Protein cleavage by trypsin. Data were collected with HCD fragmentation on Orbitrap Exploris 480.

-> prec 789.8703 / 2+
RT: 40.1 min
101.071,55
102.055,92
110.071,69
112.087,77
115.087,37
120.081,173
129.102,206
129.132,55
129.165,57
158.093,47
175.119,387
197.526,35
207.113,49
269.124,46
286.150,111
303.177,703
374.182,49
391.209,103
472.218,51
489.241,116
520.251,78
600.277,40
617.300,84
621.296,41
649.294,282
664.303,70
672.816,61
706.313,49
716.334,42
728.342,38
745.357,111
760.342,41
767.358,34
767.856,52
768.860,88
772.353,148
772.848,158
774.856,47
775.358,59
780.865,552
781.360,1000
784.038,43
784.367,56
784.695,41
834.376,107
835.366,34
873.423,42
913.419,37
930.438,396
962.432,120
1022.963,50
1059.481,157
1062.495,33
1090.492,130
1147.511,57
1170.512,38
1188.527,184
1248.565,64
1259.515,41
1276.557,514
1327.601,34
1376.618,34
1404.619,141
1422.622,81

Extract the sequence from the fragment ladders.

The precursor has m/z 789.8703 and charge 2+, which gives a neutral mass of 1577.726 Da.

y series, read from the C-terminus, starting from water plus a proton (19.018):
y1 175.119: +156.101 = R
y2 303.177: +128.058 = Q
y? 489.241: +186.064 = maybe W, or A + D, or E + G; order not shown
y? 617.300: +128.059 = Q
y? 745.357: +128.057 = Q
y? 873.423: +128.066 = Q
y? 930.438: +57.015 = G
y? 1059.481: +129.043 = E
y? 1188.527: +129.046 = E
Gap from the last y ion to MH+: 390.21 = a gap of unknown composition

b ions read from the N-terminal end; the starting point is a proton (1.007):
b? 391.209: +390.202 = a gap of unknown composition
b? 520.251: +129.042 = E
b? 649.294: +129.043 = E
b? 706.313: +57.019 = G
b? 834.376: +128.063 = Q
b? 962.432: +128.056 = Q
b? 1090.492: +128.060 = Q
b? 1147.511: +57.019 = G
b? 1276.557: +129.046 = E
b? 1404.619: +128.062 = Q
(MH+ - H2O) less the final b ion: 156.10 = R

These singly charged ions give only part of the sequence: <390.202>EEGQQQGEQR.

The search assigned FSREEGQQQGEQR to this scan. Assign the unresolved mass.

FSR accounts for the 390.202 gap (calc. 390.202).
Whole peptide: calculated 1577.718 Da, measured 1577.726.

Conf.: very high
Explained peaks: imm Q = 101.071; imm E = 102.055; imm R-NH3 = 112.087; imm F = 120.081; y1-NH3 = 158.093; y1 = 175.119; a2 = 207.113; y2-NH3 = 286.150; y2 = 303.177; b3-NH3 = 374.182; b3 = 391.209; y4-NH3 = 472.218; y4 = 489.241; b4 = 520.251; y5-NH3 = 600.277; y5 = 617.300; a5 = 621.296; b5 = 649.294; y11-NH3++ = 664.303; y11++ = 672.816; b6 = 706.313; y12++ = 716.334; y6 = 745.357; precursor-H2O++ = 780.865; precursor-NH3++ = 781.360; b7 = 834.376; y7 = 873.423; y8-NH3 = 913.419; y8 = 930.438; b8 = 962.432; y9 = 1059.481; a9 = 1062.495; b9 = 1090.492; b10 = 1147.511; y10-H2O = 1170.512; y10 = 1188.527; a11 = 1248.565; b11 = 1276.557; y11-NH3 = 1327.601; a12 = 1376.618; b12 = 1404.619